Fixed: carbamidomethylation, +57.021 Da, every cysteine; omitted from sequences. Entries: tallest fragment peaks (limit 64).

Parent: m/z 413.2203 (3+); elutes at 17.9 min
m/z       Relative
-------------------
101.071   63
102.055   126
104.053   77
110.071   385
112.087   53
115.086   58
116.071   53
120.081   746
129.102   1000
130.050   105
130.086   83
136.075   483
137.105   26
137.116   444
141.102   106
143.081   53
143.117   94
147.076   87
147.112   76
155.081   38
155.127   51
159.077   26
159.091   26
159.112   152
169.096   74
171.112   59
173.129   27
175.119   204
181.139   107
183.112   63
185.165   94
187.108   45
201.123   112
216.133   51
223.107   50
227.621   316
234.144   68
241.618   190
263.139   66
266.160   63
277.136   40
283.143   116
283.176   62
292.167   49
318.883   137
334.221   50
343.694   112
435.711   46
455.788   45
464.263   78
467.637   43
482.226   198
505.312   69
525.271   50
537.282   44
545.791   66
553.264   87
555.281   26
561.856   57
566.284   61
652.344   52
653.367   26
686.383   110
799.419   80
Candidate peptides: {"FYKNWHKSK": "99%"}
Modifications: none; Formula: C60H84N16O13; Calculated monoisotopic mass: 1236.6404 Da; Precursor mass error: -1.1 ppm; Explained intensity: 44%; Bond coverage: 5 of 8; Protein: Large ribosomal subunit protein uL3 (RPL3, P39023)
Ions assigned:
m/z 110.071: immonium H
m/z 120.081: immonium F
m/z 129.102: y1-H2O
m/z 130.086: y1-NH3
m/z 136.075: immonium Y
m/z 147.112: y1
m/z 159.091: immonium W
m/z 216.133: y2-H2O
m/z 234.144: y2
m/z 283.143: a2
m/z 464.263: y7(2+)
m/z 537.282: y8-NH3(2+)
m/z 545.791: y8(2+)
m/z 566.284: int KNWH
m/z 799.419: y6

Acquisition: Sample organism: Homo sapiens. Experimental condition: material: cell lysate; method: SILAC, Q Exactive; silac pair: MCF-10A vs MCF-7. Digestion: trypsin. Fragmentation method: HCD.